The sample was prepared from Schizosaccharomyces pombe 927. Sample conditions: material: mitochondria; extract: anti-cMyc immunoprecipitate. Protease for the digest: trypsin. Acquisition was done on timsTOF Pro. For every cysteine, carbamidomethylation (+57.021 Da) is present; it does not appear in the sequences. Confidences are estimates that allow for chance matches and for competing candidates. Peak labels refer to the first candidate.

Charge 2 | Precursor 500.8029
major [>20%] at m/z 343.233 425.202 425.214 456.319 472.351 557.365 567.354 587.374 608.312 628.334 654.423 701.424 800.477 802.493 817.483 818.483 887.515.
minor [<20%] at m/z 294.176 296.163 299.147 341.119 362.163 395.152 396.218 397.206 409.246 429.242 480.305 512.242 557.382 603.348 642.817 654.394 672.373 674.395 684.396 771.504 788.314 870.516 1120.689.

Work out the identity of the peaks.
396.218 [b4-H2O], 397.206 [b4-NH3], 472.351 [y4], 512.242 [b5-NH3], 587.374 [y5], 684.396 [y6-NH3], 701.424 [y6], 800.477 [y7], 887.515 [y8]

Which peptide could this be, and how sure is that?
LSVNDLVIK (99%)
Probable co-eluting peptide: LAYPTLPVK [z=2] - 343.233 [y3], 456.319 [y4], 557.365 [y5], 817.483 [y7]